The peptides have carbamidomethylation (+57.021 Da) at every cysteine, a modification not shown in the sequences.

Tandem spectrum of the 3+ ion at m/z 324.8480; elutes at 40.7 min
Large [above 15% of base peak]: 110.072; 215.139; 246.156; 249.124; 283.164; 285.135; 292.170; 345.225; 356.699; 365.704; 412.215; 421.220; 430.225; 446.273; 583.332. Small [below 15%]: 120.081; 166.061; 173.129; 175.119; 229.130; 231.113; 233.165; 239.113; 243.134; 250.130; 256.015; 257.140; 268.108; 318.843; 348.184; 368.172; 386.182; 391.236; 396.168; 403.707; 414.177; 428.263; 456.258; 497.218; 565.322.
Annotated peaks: 175.12 = y(1) +R, 246.16 = y(2) +A, 345.23 = y(3) +V, 446.27 = y(4) +T, 583.33 = y(5) +H, 292.17 = y(5)^2, 365.70 = y(6)^2 +F, 430.23 = y(7)^2 +E, 243.13 = b(2) +LE, 229.13 = y(2)-NH3, 428.26 = y(4)-H2O, 565.32 = y(5)-H2O, 283.16 = y(5)-H2O^2, 356.70 = y(6)-H2O^2, 421.22 = y(7)-H2O^2, 215.14 = a(2), 318.84 = p-H2O^3, 239.11 = int(HT), 257.14 = int(FH-CO), 285.14 = int(FH), 368.17 = int(FHT-H2O), 386.18 = int(FHT), 396.17 = int(EFH-H2O), 414.18 = int(EFH), 110.07 = imm. H, 120.08 = imm. F
Call: LEFHTVAR
Reliability: 99%
Other contenders: none
Monoisotopic mass: 971.5189 Da
Precursor mass error: +3.4 ppm
Bonds covered: 7 of 7
Protein match: Ferredoxin-fold anticodon-binding domain-containing protein 1 (FDXACB1, Q9BRP7)
Taxon: Homo sapiens
Measured neutral mass: 971.522 Da

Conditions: Sampled organism(s): Homo sapiens. Fragment ions were generated by HCD.